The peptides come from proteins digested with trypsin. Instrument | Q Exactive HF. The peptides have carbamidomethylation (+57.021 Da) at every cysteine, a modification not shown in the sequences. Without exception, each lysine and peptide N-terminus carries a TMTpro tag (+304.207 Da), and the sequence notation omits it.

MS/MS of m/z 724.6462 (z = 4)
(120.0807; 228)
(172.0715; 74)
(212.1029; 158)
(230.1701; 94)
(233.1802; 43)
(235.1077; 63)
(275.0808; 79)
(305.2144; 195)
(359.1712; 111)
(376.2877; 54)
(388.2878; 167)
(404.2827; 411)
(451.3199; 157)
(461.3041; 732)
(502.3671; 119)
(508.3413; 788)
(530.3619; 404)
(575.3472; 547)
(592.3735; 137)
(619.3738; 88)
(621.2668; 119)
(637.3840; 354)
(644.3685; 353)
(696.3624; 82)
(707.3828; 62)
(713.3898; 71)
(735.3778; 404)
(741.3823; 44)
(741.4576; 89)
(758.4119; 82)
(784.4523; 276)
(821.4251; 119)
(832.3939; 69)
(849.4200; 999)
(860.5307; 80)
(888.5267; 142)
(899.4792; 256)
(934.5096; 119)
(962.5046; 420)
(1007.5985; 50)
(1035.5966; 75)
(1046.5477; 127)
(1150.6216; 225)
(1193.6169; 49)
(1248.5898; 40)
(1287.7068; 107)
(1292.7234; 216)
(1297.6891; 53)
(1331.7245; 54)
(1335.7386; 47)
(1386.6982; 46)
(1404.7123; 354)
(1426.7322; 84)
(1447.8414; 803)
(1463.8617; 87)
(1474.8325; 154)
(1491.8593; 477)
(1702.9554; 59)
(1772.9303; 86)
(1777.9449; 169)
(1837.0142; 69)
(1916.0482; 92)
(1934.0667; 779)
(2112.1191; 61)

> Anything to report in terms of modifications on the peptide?
No, nothing to report.

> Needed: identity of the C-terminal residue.
Lysine, written K.

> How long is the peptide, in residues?
17 residues in total.

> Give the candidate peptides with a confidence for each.
- VGNCNIPKPNFFDFEGK: confident

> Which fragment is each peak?
451.3199: y1, 508.3413: y2, 637.3840: y3, 784.4523: y4, 899.4792: y5, 1046.5477: y6, 1193.6169: y7, 1404.7123: y9, 1837.0142: y10, 1934.0667: y11, 404.2827: b1, 461.3041: b2, 575.3472: b3, 735.3778: b4, 849.4200: b5, 962.5046: b6, 1491.8593: b8, 1702.9554: b10, 2112.1191: b13, 619.3738: y3-H2O, 1386.6982: y9-H2O, 1916.0482: y11-H2O, 832.3939: b5-NH3, 1474.8325: b8-NH3, 376.2877: a1, 707.3828: a4, 821.4251: a5, 934.5096: a6, 1463.8617: a8, 172.0715: internal GN, 212.1029: internal PN, 275.0808: internal NC, 359.1712: internal PNF, 502.3671: internal PK-CO, 530.3619: internal PK, 621.2668: internal PNFFD, 741.4576: internal PKPN, 888.5267: internal PKPNF, 1035.5966: internal PKPNFF, 120.0807: imm(F), 305.2144: whole tag

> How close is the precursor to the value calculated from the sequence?
Calculated m/z: 724.6465; error: -0.5 ppm.

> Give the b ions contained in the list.
b1, b2, b3, b4, b5, b6, b8, b10 and b13.

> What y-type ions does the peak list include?
y1, y2, y3, y4, y5, y6, y7, y9, y10 and y11.

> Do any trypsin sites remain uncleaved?
The peptide contains none.